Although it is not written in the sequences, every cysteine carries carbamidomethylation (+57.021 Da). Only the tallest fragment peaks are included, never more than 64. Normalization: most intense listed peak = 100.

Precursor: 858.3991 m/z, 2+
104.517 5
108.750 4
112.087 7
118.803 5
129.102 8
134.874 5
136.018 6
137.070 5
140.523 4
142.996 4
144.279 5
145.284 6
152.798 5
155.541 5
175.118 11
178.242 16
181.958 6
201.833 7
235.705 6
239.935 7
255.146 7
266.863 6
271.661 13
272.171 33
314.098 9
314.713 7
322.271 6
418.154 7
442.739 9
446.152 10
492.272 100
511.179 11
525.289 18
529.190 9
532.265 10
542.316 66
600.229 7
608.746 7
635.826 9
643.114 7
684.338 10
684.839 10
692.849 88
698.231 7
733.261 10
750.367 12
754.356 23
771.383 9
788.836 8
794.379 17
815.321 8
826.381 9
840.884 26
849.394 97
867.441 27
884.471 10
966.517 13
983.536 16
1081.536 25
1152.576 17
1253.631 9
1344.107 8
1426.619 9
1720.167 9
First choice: ESDNTADVLNDNRPR
Confidence: 0.99
PTMs: none
Chemical formula: C67H110N24O29
Share of listed intensity explained: 72%
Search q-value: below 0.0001
Precursor neutral mass: 1714.784 Da
Ions assigned: 112.087 = imm. R-NH3, 175.118 = y(1), 255.146 = y(2)-NH3, 272.171 = y(2), 314.098 = b(3)-H2O, 418.154 = a(4), 442.739 = y(7)^2, 446.152 = b(4), 492.272 = y(8)^2, 525.289 = y(4)-NH3, 529.190 = b(5)-H2O, 542.316 = y(4), 600.229 = b(6)-H2O, 635.826 = y(11)^2, 684.338 = y(12)-NH3^2, 684.839 = y(12)-NH3^2 M+1, 692.849 = y(12)^2, 733.261 = b(7), 750.367 = y(13)^2, 754.356 = y(6)-NH3, 771.383 = y(6), 849.394 = p-H2O^2, 867.441 = y(7)-NH3, 884.471 = y(7), 966.517 = y(8)-NH3, 983.536 = y(8), 1081.536 = y(9)-NH3, 1152.576 = y(10)-NH3, 1253.631 = y(11)-NH3, 1426.619 = b(13)-H2O

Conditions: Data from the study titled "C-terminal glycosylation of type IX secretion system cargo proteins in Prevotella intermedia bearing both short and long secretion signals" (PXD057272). Sample species: Prevotella intermedia ATCC 25611 = DSM 20706. Sample conditions: strain: ATCC 25611; medium: brain-heart infusion and tryptic soy broth with hemin, vitamin K and cysteine; time: 24 h growth. The enzyme used for digestion was trypsin. Measurements were performed with Orbitrap Fusion Lumos as the instrument.